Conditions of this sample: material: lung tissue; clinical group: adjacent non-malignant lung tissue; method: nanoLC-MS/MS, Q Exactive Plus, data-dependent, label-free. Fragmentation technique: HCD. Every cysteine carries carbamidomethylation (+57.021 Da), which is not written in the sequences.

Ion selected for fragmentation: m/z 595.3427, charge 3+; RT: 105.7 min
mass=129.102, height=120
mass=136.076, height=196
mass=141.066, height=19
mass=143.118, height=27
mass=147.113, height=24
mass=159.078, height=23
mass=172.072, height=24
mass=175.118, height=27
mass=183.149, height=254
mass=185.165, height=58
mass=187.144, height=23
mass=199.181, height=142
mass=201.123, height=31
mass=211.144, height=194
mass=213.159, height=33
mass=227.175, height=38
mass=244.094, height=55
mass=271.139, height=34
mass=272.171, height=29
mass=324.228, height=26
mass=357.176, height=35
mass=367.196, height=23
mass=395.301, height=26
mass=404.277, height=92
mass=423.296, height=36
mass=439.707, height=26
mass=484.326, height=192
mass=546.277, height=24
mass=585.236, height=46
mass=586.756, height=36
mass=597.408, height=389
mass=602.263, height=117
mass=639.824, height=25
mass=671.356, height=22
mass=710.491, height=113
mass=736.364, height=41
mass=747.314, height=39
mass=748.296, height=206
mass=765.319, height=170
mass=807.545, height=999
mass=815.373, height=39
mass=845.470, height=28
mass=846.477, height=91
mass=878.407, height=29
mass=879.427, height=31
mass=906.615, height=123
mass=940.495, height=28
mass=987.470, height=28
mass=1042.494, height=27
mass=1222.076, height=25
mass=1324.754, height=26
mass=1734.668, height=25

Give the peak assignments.
807.545 = y7, 597.408 = y5, 183.149 = int. PI-28, 748.296 = b6-17, 136.076 = immonium Y, 211.144 = int. PI, 484.326 = y4, 765.319 = b6, 199.181 = int. IL-28, 906.615 = y8, 602.263 = b5, 710.491 = y6, 404.277 = y7^2, 185.165 = int. IV-28, 244.094 = b2, 585.236 = b5-17, 747.314 = b6-18, 227.175 = int. IL, 423.296 = int. IVPI, 357.176 = b3, 213.159 = int. IV, 272.171 = y2, 878.407 = b7, 175.118 = y1, 324.228 = int. PIL

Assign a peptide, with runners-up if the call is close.
1) QDIMNYIVPILVLPR 99%

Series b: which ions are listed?
b2, b3, b5, b6 and b7.